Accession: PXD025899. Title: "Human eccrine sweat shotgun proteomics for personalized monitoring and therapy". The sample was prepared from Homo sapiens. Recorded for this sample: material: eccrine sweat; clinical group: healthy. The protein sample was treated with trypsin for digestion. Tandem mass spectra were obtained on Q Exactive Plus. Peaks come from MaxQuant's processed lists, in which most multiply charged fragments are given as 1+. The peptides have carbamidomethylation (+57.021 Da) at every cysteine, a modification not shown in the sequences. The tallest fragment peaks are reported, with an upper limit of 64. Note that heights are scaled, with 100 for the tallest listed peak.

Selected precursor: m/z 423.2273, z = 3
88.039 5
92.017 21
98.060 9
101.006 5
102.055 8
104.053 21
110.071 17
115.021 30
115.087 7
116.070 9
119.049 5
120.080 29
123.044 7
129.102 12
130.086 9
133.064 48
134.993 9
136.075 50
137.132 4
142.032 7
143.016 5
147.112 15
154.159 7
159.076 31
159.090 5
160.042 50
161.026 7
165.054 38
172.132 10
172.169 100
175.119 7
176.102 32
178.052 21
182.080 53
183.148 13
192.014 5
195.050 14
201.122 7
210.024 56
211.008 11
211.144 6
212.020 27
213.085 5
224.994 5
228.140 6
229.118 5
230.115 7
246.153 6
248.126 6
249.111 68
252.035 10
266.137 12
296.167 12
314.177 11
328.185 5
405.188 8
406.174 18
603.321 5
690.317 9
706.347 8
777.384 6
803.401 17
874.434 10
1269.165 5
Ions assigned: y1 (182.080), Imm-Y (136.075), b7 (803.401), Imm-H (110.071), b6 (706.347), a1 (88.039)
Proposed sequence: DKHPDLPLAVY (0.50); else something unlisted (0.50)
Observed mass: 1266.660 Da